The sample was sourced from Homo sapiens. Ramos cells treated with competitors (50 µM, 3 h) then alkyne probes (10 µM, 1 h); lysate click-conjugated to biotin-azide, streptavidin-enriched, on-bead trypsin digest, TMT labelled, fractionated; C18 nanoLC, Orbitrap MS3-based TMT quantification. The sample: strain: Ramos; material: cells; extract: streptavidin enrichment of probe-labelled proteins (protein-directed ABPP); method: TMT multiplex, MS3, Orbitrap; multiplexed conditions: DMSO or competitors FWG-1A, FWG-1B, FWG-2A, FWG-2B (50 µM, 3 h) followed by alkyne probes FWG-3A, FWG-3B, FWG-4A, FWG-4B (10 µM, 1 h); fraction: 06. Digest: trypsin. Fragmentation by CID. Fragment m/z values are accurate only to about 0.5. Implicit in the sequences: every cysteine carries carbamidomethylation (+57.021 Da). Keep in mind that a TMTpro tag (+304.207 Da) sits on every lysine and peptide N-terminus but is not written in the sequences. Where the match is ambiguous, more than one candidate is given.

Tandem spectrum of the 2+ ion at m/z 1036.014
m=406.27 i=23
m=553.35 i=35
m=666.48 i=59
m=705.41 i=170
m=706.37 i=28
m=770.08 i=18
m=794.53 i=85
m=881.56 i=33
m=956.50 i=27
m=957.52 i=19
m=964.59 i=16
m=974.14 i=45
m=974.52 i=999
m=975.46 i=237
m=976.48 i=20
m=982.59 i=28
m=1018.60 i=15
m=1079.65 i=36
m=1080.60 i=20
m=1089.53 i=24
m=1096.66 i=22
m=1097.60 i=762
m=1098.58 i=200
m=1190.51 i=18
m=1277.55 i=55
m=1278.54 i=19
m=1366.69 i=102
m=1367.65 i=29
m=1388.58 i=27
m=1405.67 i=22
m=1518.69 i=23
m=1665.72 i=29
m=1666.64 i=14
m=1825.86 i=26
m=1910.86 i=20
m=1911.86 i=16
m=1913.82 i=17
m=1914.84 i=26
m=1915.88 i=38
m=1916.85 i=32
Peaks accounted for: y7 (705.41); y10 (974.52); y11 (1089.53); y12 (1190.51); y13 (1277.55); y14 (1405.67); y15 (1518.69); y16 (1665.72); b1 (406.27); b2 (553.35); b3 (666.48); b4 (794.53); b5 (881.56); b6 (982.59); b7 (1097.60); b10 (1366.69); b15 (1825.86); y10-H2O (956.50); y14-NH3 (1388.58); b6-H2O (964.59); b7-H2O (1079.65); y7 isotope (706.37); y10 isotope (975.46); b7 isotope (1098.58); y13 isotope (1278.54); b10 isotope (1367.65); y16 isotope (1666.64)
Sequence: TFLQSTDPGDTASAEAR
Conf.: almost certain
Modified residues: only the fixed ones; Molecular formula: C81[13C]7H140N22[15N]2O33; Calculated mass: 2070.0190 Da; Intensity explained: 91%; Bond coverage: 9 of 16; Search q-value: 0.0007; From protein: Zinc finger protein Aiolos (IKZF3, Q9UKT9); Protein positions: 226-242; Species: Homo sapiens; Measured neutral mass: 2070.013 Da; Residues the ladder does not order: P8-D10, T11-E15, A16-R17